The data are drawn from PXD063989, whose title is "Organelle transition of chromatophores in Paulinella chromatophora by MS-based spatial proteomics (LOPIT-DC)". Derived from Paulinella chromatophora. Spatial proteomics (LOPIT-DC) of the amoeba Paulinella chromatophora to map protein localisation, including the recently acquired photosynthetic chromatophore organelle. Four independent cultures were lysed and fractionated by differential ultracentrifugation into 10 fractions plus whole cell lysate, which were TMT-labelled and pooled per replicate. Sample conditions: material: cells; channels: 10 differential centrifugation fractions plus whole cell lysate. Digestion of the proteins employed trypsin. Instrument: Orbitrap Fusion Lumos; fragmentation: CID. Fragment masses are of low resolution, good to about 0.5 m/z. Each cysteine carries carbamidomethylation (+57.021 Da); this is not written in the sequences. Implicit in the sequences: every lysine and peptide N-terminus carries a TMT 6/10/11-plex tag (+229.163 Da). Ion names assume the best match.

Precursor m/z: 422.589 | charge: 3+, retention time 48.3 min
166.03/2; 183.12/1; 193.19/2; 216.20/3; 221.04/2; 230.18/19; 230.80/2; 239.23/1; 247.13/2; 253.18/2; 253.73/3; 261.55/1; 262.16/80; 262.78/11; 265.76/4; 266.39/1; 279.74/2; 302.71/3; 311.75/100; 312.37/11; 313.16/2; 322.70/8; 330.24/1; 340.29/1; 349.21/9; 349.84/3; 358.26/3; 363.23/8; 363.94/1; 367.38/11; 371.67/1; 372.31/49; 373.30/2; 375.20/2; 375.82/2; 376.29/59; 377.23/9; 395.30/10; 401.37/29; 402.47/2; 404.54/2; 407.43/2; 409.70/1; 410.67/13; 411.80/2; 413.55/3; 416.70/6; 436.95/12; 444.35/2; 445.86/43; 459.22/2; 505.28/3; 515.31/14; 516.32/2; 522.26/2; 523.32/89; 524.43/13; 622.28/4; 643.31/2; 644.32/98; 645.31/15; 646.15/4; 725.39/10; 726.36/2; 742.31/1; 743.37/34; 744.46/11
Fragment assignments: 376.29 y1 +K, 523.32 y2 +M(+15.99), 262.16 y2^2, 444.35 b2 +TI, 743.37 b5 +DAL, 372.31 b5^2, 445.86 b6^2 +M(+15.99), 358.26 y1-18, 505.28 y2-18, 725.39 b5-18, 436.95 b6-18^2, 377.23 y1 iso1, 524.43 y2 iso1, 726.36 b5-18 iso1, 744.46 b5 iso1
Likeliest peptide: TIDALM(+15.99)K (80%)
Precursor neutral mass: 1264.745 Da